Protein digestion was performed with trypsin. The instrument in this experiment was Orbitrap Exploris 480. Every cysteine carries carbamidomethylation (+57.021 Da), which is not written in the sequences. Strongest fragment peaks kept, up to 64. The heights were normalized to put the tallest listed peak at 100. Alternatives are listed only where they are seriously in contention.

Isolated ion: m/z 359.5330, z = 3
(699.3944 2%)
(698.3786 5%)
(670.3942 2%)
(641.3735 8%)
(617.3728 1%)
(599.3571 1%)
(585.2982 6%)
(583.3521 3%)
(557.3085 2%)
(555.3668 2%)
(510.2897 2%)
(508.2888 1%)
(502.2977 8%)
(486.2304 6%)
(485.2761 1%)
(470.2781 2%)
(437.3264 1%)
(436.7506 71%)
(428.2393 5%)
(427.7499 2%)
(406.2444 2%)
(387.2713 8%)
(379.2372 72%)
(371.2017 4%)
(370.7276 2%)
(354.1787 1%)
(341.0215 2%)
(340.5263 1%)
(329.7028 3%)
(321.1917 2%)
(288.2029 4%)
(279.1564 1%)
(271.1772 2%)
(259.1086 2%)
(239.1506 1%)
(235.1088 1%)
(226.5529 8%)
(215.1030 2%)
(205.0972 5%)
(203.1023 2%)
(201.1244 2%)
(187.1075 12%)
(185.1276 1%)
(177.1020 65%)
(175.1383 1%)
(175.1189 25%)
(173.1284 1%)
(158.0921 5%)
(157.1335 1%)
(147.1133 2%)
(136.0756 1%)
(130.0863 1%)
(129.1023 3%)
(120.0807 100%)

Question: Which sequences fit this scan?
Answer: GFDVRDVIR (secure)

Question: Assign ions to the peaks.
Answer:
120.0807: Imm-F
158.0921: y1-NH3
175.1189: y1
177.1020: a2
187.1075: int DV-CO
205.0972: b2
215.1030: int DV
271.1772: y2-NH3
288.2029: y2
321.1917: y5-NH3++
329.7028: y5++
340.5263: y8+++
370.7276: y6-NH3++
371.2017: int DVR
379.2372: y6++
387.2713: y3
427.7499: y7-H2O++
428.2393: y7-NH3++
436.7506: y7++
485.2761: y4-NH3
486.2304: int DVRD
502.2977: y4
510.2897: y8++
641.3735: y5-NH3